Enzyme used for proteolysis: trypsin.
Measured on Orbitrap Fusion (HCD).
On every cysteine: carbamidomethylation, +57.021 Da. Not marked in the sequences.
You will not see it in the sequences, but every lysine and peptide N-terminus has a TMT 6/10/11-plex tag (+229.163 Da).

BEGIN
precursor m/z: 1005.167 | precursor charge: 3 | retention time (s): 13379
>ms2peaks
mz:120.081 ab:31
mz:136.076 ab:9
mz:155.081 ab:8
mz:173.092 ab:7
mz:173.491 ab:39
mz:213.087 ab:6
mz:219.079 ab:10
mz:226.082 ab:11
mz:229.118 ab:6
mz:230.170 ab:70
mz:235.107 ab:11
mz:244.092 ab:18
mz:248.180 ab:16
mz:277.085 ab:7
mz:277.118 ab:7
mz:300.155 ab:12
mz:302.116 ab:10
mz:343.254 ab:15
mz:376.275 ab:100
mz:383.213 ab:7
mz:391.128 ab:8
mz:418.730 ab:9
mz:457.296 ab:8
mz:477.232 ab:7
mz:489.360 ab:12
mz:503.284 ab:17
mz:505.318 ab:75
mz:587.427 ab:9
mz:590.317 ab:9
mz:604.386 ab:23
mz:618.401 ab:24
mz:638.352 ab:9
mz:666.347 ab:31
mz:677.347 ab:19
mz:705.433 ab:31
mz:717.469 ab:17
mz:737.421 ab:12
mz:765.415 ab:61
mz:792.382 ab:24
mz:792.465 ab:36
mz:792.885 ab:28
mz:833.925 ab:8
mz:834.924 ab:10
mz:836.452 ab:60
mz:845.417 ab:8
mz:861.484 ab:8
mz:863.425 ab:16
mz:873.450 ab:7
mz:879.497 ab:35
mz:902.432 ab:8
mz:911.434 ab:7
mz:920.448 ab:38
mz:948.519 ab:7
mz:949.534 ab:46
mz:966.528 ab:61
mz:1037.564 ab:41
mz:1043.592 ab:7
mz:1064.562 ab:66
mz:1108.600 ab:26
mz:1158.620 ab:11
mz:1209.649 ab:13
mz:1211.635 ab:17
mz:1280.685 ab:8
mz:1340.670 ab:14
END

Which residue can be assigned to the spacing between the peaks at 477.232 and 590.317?
gap=113.085; residue=leucine or isoleucine (L/I); residue mass=113.084

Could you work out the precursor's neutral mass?
3012.479 Da, where the mass equals 3 times (m/z − 1.00728).

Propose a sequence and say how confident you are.
CSLSWGPPQEDGGAAIDYYIVEK (confidence 0.99)

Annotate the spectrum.
376.275 → y1
505.318 → y2
604.386 → y3
717.469 → y4
1043.592 → y6
1158.620 → y7
477.232 → b2
590.317 → b3
677.347 → b4
863.425 → b5
920.448 → b6
845.417 → b5-18
902.432 → b6-18
300.155 → int. AID
136.076 → Imm-Y
230.170 → whole tag

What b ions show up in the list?
b2, b3, b4, b5 and b6.

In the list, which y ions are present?
y1, y2, y3, y4, y6 and y7.